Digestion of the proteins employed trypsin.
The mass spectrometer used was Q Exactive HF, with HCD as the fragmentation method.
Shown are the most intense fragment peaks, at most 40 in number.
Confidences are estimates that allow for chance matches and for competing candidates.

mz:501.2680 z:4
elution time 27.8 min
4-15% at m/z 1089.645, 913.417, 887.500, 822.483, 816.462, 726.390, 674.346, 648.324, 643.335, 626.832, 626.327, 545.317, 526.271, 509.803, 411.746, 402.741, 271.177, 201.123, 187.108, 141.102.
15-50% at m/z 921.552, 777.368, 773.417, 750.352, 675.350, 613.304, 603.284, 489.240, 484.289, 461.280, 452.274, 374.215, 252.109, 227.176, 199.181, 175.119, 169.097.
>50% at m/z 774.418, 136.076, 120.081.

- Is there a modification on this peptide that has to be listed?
  No modification to report.

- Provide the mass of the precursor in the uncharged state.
  By the relation M = (m/z − 1.00728) × 4, M is 2001.043 Da.

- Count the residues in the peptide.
  18 residues long.

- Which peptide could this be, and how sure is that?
  1) KVSHAVVTVPAYFNDAQR | very high, 99%

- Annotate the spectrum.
  imm. F at 120.081, imm. Y at 136.076, internal PA-CO at 141.102, internal PA at 169.097, y1 at 175.119, internal VS at 187.108, internal VT at 201.123, y3 at 374.215, b8-H2O^2 at 402.741, b8^2 at 411.746, b9-H2O^2 at 452.274, b9^2 at 461.280, y4 at 489.240, b10^2 at 509.803, y5 at 603.284, y6 at 750.352, b8 at 822.483, y7 at 913.417, b9 at 921.552, b11 at 1089.645

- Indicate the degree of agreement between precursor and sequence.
  The calculated m/z is 501.2681, so the error is -0.2 ppm.

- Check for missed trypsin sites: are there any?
  1 left uncut: after K1.

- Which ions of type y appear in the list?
  y1, y3, y4, y5, y6 and y7.

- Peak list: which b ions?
  b8, b9, b10 and b11.